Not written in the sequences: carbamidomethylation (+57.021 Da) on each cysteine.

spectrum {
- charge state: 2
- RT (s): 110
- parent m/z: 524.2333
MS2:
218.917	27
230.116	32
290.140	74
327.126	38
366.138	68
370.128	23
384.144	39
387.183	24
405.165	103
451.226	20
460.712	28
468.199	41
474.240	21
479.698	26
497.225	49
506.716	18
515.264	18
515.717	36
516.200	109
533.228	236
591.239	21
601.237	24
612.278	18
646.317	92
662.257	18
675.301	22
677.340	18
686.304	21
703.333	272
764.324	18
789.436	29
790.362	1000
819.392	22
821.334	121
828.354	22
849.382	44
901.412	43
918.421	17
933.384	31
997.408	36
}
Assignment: EQSGLQDDR
Estimated confidence: 99%
Elemental formula: C40H66N14O19; Intensity explained: 70%; Source protein: Septin-type G domain-containing protein (PDIGIT_LOCUS3122, A0A9W4U9E9); Order not fixed by the main ion series: D8-R9
Labelled peaks: y2 (290.140), b3-H2O (327.126), b4-H2O (384.144), y3 (405.165), parent-NH3^2 (515.717), y4-NH3 (516.200), y4 (533.228), y5 (646.317), y6-NH3 (686.304), y6 (703.333), y7 (790.362), y8 (918.421)

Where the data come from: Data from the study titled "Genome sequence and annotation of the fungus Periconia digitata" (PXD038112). Sample species: Periconia digitata. Proteomic data were generated to support genome annotation of the fungus Periconia digitata, grown in several liquid media. Mycelium proteins were extracted sequentially with different buffers and analysed by LC-MS/MS. Experimental condition: strain: Y3 (CNCM I-4278); material: mycelium. Proteins were cut into peptides with trypsin. Source instrument: timsTOF Pro.